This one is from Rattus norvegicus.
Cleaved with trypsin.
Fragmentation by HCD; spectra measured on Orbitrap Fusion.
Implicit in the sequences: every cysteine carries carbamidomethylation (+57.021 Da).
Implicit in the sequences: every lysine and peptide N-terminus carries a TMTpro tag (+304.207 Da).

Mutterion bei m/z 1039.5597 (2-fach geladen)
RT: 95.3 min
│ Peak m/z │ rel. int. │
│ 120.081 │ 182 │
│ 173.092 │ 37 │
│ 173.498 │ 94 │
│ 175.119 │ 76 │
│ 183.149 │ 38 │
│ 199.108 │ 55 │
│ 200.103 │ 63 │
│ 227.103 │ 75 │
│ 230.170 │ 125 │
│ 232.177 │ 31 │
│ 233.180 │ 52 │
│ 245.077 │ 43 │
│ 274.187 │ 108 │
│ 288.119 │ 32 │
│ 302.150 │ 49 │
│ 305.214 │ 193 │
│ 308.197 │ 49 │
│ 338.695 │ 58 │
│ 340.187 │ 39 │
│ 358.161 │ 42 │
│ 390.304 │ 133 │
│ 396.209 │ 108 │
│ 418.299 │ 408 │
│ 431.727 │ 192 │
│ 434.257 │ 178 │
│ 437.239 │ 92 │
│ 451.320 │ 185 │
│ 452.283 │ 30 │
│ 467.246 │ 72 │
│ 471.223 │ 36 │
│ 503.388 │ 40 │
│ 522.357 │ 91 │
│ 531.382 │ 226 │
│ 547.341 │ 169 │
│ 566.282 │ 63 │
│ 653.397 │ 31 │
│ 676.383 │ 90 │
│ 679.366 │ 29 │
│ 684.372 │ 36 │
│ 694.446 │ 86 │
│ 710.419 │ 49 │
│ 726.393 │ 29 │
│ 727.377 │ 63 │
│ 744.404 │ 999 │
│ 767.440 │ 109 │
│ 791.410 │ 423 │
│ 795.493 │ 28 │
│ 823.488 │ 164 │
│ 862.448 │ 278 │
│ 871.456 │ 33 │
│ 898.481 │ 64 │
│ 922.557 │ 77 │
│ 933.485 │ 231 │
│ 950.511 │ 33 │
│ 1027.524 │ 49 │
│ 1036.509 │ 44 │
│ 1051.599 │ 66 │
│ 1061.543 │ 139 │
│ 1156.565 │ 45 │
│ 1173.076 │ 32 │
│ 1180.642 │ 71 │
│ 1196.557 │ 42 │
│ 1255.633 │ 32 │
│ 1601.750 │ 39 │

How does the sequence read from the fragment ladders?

Neutral mass 2077.105 Da (precursor m/z 1039.5597, 2+).

y ions, from the C-terminus, starting at water plus a proton (19.018):
y1 451.320: +432.302 = K(+304.21)
y2 522.357: +71.037 = A
y3 653.397: +131.040 = M
y4 710.419: +57.022 = G
y5 767.440: +57.021 = G
y6 898.481: +131.041 = M
y7 1027.524: +129.043 = E
y8 1156.565: +129.041 = E
y9 1255.633: +99.068 = V
Remainder from the last y ion to MH+: 822.48 = a gap of unknown composition

b series, reading in from the N-terminus, initial value a proton (1.007):
b1 418.299: +417.292 = L/I with the terminal +304.21
b2 531.382: +113.083 = L/I
b3 694.446: +163.064 = Y
b4 823.488: +129.042 = E
b5 922.557: +99.069 = V
b6 1051.599: +129.042 = E
b7 1180.642: +129.043 = E

Matched to LIYEVEEMGGMAK, 2077.108 Da calc. Telling L from I takes more than these masses.

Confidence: very strong, 99%
Fragment ions: 305.214 is intact tag, 358.161 is int EVE, 390.304 is a1, 418.299 is b1, 451.320 is y1, 503.388 is a2, 522.357 is y2, 531.382 is b2, 653.397 is y3, 694.446 is b3, 710.419 is y4, 767.440 is y5, 795.493 is a4, 823.488 is b4, 898.481 is y6, 922.557 is b5, 1027.524 is y7, 1051.599 is b6, 1156.565 is y8, 1180.642 is b7, 1255.633 is y9